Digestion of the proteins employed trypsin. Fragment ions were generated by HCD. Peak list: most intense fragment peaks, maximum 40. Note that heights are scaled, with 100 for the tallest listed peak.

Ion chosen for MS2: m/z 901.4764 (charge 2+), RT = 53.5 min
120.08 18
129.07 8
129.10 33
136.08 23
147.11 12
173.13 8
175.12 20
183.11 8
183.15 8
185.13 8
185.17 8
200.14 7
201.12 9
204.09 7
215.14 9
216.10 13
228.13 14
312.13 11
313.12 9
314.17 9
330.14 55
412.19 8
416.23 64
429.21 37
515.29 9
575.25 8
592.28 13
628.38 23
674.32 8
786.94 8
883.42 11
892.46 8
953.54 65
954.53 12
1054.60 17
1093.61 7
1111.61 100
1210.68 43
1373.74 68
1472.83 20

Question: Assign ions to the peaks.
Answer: 175.12 is y1 +R, 416.23 is y4 +PSG, 515.29 is y5 +V, 628.38 is y6 +L, 953.54 is y9 +PID, 1054.60 is y10 +T, 1111.61 is y11 +G, 1210.68 is y12 +V, 1373.74 is y13 +Y, 330.14 is b3 +NSQ, 429.21 is b4 +V, 592.28 is b5 +Y, 312.13 is b3-H2O, 313.12 is b3-NH3, 412.19 is b4-NH3, 575.25 is b5-NH3, 674.32 is b6-NH3, 200.14 is int(QV-CO), 216.10 is int(SQ), 228.13 is int(QV), 136.08 is imm Y

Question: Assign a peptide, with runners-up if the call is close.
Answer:
- NSQVYVGTPIDLVPSGR | confident